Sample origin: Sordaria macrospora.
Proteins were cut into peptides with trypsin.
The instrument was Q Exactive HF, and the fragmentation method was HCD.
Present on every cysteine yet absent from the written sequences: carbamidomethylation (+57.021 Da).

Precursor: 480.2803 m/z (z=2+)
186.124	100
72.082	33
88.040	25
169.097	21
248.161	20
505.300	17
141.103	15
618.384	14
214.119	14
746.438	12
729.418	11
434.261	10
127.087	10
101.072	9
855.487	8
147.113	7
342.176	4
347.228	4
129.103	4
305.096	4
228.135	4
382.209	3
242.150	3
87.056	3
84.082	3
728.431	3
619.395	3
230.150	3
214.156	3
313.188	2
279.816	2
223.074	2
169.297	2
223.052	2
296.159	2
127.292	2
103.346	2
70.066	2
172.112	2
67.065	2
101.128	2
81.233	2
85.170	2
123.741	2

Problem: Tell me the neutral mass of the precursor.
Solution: 958.546 Da, from (m/z − 1.00728) × 2.

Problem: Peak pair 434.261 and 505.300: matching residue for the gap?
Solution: The spacing comes out at 71.039. That corresponds to alanine (A), residue mass 71.037.

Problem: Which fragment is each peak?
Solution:
147.113 → y1 +K
248.161 → y2 +T
347.228 → y3 +V
434.261 → y4 +S
505.300 → y5 +A
618.384 → y6 +L
746.438 → y7 +Q
214.119 → b2 +NV
342.176 → b3 +Q
129.103 → y1-H2O
230.150 → y2-H2O
728.431 → y7-H2O
729.418 → y7-NH3
87.056 → a1
186.124 → a2
214.156 → int. QL-CO
228.135 → int. VQ
242.150 → int. QL
313.188 → int. QLA
72.082 → Imm-V
84.082 → Imm-K-NH3
101.072 → Imm-Q

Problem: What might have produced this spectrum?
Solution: NVQLASVTK
How sure: confident

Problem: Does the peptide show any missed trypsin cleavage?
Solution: Missed cleavages: none.

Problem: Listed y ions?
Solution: y1, y2, y3, y4, y5, y6 and y7.

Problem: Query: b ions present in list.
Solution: b2 and b3.